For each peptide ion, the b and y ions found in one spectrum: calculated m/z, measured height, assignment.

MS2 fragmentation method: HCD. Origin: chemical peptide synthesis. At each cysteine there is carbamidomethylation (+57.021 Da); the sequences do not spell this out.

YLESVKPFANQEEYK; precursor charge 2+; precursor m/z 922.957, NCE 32
	147.113 : 12 [y1]
	277.155 : 27 [b2]
	310.176 : 19 [y2]
	406.197 : 17 [b3]
	439.219 : 10 [y3]
	493.229 : 13 [b4]
	627.312 : 11 [y10^2+]
	810.363 : 11 [y6]
	881.400 : 10 [y7]
	1125.521 : 100 [y9]
	1253.616 : 34 [y10]
	1439.717 : 11 [y12]
	1568.759 : 12 [y13]

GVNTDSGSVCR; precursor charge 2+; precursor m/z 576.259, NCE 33
	157.097 : 35 [b2]
	175.119 : 9 [y1]
	271.140 : 18 [b3]
	335.150 : 16 [y2]
	372.188 : 7 [b4]
	434.218 : 12 [y3]
	441.193 : 2 [y8^2+]
	487.215 : 2 [b5]
	498.214 : 2 [y9^2+]
	521.250 : 15 [y4]
	578.271 : 46 [y5]
	665.304 : 100 [y6]
	780.331 : 85 [y7]
	881.378 : 47 [y8]
	977.399 : 10 [b10]
	995.421 : 39 [y9]

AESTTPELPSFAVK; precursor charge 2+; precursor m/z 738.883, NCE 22
	147.113 : 2 [y1]
	201.087 : 8 [b2]
	246.181 : 2 [y2]
	288.119 : 5 [b3]
	317.218 : 2 [y3]
	389.167 : 3 [b4]
	490.214 : 20 [b5]
	494.279 : 16 [y9^2+]
	544.803 : 8 [y10^2+]
	638.843 : 6 [y12^2+]
	648.372 : 15 [y6]
	761.456 : 3 [y7]
	829.394 : 3 [b8]
	890.498 : 2 [y8]
	987.551 : 100 [y9]
	1088.599 : 11 [y10]
	1189.646 : 4 [y11]
	1276.678 : 5 [y12]

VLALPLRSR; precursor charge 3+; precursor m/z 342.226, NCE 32
	175.119 : 9 [y1]
	213.160 : 8 [b2]
	262.151 : 5 [y2]
	314.698 : 93 [y5^2+]
	371.240 : 28 [y6^2+]
	406.759 : 100 [y7^2+]
	418.252 : 2 [y3]
	463.301 : 56 [y8^2+]
	531.336 : 2 [y4]
	628.389 : 22 [y5]
	741.473 : 1 [y6]
	812.510 : 1 [y7]

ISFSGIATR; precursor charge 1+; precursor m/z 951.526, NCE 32
	175.119 : 100 [y1]
	201.123 : 8 [b2]
	276.167 : 11 [y2]
	347.204 : 9 [y3]
	492.245 : 38 [b5]
	604.341 : 11 [y6]
	605.329 : 19 [b6]

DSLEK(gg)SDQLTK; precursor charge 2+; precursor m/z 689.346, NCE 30
	147.113 : 23 [y1]
	203.066 : 21 [b2]
	248.160 : 45 [y2]
	316.150 : 16 [b3]
	361.245 : 17 [y3]
	445.193 : 16 [b4]
	467.254 : 16 [y7^2+]
	489.303 : 20 [y4]
	531.775 : 21 [y8^2+]
	588.317 : 49 [y9^2+]
	604.330 : 21 [y5]
	616.294 : 1 [b10^2+]
	631.833 : 14 [y10^2+]
	687.331 : 14 [b5]
	691.362 : 100 [y6]
	774.363 : 3 [b6]
	889.390 : 4 [b7]
	933.500 : 72 [y7]
	1017.448 : 3 [b8]
	1062.543 : 49 [y8]
	1130.532 : 4 [b9]
	1175.627 : 7 [y9]
	1231.580 : 3 [b10]

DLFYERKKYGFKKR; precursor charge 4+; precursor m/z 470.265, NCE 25
	229.118 : 6 [b2]
	404.256 : 2 [y9^3+]
	447.270 : 2 [y10^3+]
	501.625 : 16 [y11^3+]
	550.647 : 100 [y12^3+]
	588.342 : 2 [y13^3+]

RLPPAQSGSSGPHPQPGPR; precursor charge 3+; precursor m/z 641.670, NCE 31
	175.119 : 8 [y1]
	270.192 : 15 [b2]
	326.182 : 8 [y6^2+]
	329.193 : 3 [y3]
	332.200 : 3 [b6^2+]
	394.712 : 5 [y7^2+]
	426.246 : 28 [y4]
	443.238 : 5 [y8^2+]
	471.749 : 13 [y9^2+]
	515.265 : 16 [y10^2+]
	535.335 : 5 [b5]
	630.808 : 3 [y13^2+]
	636.826 : 59 [b13^2+]
	651.357 : 100 [y6]
	663.394 : 8 [b6]
	749.381 : 20 [b15^2+]
	778.882 : 3 [y16^2+]
	788.416 : 5 [y7]
	827.408 : 21 [y17^2+]
	885.469 : 5 [y8]
	942.490 : 3 [y9]
	981.511 : 5 [b10]
	1038.533 : 21 [b11]
	1272.644 : 3 [b13]

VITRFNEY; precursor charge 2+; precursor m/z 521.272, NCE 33
	182.081 : 24 [y1]
	213.160 : 9 [b2]
	470.309 : 3 [b4]
	617.377 : 3 [b5]
	728.336 : 3 [y5]
	731.420 : 14 [b6]
	829.384 : 100 [y6]
	860.462 : 23 [b7]
	942.468 : 21 [y7]

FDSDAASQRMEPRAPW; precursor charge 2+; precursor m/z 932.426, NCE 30
	205.097 : 1 [y1]
	263.103 : 3 [b2]
	302.150 : 22 [y2]
	373.187 : 5 [y3]
	465.162 : 2 [b4]
	521.766 : 2 [y8^2+]
	536.199 : 2 [b5]
	585.795 : 1 [y9^2+]
	626.341 : 66 [y5]
	629.311 : 2 [y10^2+]
	664.830 : 3 [y11^2+]
	700.349 : 78 [y12^2+]
	746.336 : 20 [b13^2+]
	755.383 : 3 [y6]
	757.862 : 3 [y13^2+]
	781.854 : 8 [b14^2+]
	801.378 : 100 [y14^2+]
	830.381 : 4 [b15^2+]
	858.892 : 2 [y15^2+]
	886.424 : 6 [y7]
	978.428 : 3 [b9]
	1238.511 : 32 [b11]

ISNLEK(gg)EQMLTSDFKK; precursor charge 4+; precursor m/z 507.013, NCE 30
	147.113 : 13 [y1]
	201.123 : 23 [b2]
	211.642 : 7 [y3^2+]
	269.155 : 2 [y4^2+]
	275.208 : 9 [y2]
	312.671 : 6 [y5^2+]
	315.166 : 20 [b3]
	363.195 : 16 [y6^2+]
	419.737 : 12 [y7^2+]
	422.276 : 16 [y3]
	428.250 : 7 [b4]
	485.257 : 11 [y8^2+]
	490.254 : 6 [y11^3+]
	528.770 : 7 [b8^2+]
	537.303 : 15 [y4]
	549.287 : 5 [y9^2+]
	557.293 : 12 [b5]
	570.963 : 3 [y13^3+]
	594.290 : 7 [b9^2+]
	608.977 : 4 [y14^3+]
	613.808 : 6 [y10^2+]
	624.335 : 46 [y5]
	637.988 : 13 [y15^3+]
	725.383 : 100 [y6]
	734.877 : 18 [y11^2+]
	799.398 : 24 [y12^2+]
	838.467 : 34 [y7]
	855.940 : 20 [y13^2+]
	969.507 : 15 [y8]
	1056.532 : 3 [b8]
	1097.566 : 4 [y9]
	1226.609 : 3 [y10]

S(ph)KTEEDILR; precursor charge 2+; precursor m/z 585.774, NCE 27
	175.119 : 18 [y1]
	288.203 : 5 [y2]
	296.101 : 4 [b2]
	397.148 : 2 [b3]
	401.287 : 29 [y3]
	438.227 : 3 [y7^2+]
	502.275 : 8 [y8^2+]
	516.314 : 14 [y4]
	645.357 : 27 [y5]
	770.260 : 1 [b6]
	774.399 : 65 [y6]
	875.447 : 100 [y7]